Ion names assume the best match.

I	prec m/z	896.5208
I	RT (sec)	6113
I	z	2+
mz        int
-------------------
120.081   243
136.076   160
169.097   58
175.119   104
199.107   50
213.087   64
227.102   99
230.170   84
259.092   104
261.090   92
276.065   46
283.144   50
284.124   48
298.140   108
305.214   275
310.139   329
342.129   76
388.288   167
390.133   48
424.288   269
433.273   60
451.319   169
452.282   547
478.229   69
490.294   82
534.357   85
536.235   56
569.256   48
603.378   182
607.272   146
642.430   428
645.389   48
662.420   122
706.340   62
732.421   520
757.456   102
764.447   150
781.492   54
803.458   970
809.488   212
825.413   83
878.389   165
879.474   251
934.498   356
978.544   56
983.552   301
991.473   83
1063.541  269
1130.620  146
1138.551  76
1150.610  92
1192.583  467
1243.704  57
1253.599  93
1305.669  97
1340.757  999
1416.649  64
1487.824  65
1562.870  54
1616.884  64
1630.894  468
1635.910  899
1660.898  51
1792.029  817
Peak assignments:
y(11)	1340.757
prec	1792.029
b(1)	452.282
y(5)	642.430
y(8)	983.552
cleaved tag	305.214
a(1)	424.288
immonium F	120.081
b(4)	809.488
y(9)	1130.620
b(3)	662.420
y(1)	175.119
y(6)	757.456
b(7)	1150.610
internal PED	342.129
y(10)	1243.704
a(4)	781.492
Possible sequences:
1. (+304.21)-FPLFPEDILLQR: near certain
Elemental formula: C80[13C]7H135N17[15N]2O21 | Theoretical neutral mass: 1791.0255 Da | Matched intensity: 38% | Taxon: Rattus norvegicus | Neutral mass: 1791.027 Da | Order taken from the database: P5-E6, I8-Q11

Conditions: In terms of species, the sample is from Rattus norvegicus. Digestion was done with trypsin. The instrument in this experiment was Q Exactive HF.